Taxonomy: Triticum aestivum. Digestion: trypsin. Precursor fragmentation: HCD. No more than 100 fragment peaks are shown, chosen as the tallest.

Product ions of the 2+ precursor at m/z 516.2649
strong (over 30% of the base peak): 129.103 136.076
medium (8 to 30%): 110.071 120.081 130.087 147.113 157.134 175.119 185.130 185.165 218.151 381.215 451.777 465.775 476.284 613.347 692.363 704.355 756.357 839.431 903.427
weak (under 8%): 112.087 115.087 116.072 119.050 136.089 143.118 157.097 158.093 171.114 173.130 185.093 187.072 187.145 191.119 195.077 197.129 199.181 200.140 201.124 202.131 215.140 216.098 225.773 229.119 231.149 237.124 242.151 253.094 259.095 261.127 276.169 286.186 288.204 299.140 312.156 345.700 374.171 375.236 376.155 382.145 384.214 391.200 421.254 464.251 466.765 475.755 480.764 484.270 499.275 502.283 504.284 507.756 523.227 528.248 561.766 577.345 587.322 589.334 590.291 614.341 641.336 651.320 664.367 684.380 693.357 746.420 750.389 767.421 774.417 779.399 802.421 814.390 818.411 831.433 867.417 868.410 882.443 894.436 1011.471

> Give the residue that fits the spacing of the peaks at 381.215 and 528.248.
Observed 147.033, residue mass 147.035, matched to methionine (M) with oxidation.

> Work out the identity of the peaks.
y1 147.113; y2 218.151; y3 381.215; y4 528.248; y5 641.336; y6 756.357; y7 903.427; b2 276.169; b3 391.200; b4 504.284; b5 651.320; b6 814.390; y1-H2O 129.103; y1-NH3 130.087; y2-H2O 200.140; y2-NH3 201.124; y4-CH4SO 464.251; y6-CH4SO 692.363; y7-CH4SO 839.431; b3-NH3 374.171; b5-CH4SO 587.322; b6-CH4SO 750.389; b7-H2O 867.417; precursor-CH4SO(2+) 484.270; precursor-NH3(2+) 507.756; DLM(ox) internal 376.155; M(ox)YA internal 382.145; FDLM(ox) internal 523.227; immonium F 120.081; immonium Y 136.076

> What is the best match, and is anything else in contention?
  KFDLM(ox)YAK (prob. 0.99)

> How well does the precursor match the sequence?
The computed m/z is 516.2652; the error is therefore -0.5 ppm.

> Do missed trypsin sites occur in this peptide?
1 found, after K1.

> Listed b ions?
b2, b3, b4, b5 and b6.

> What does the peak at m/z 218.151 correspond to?
m/z 218.151 is y2: the last 2 residues (AK), charge 1+.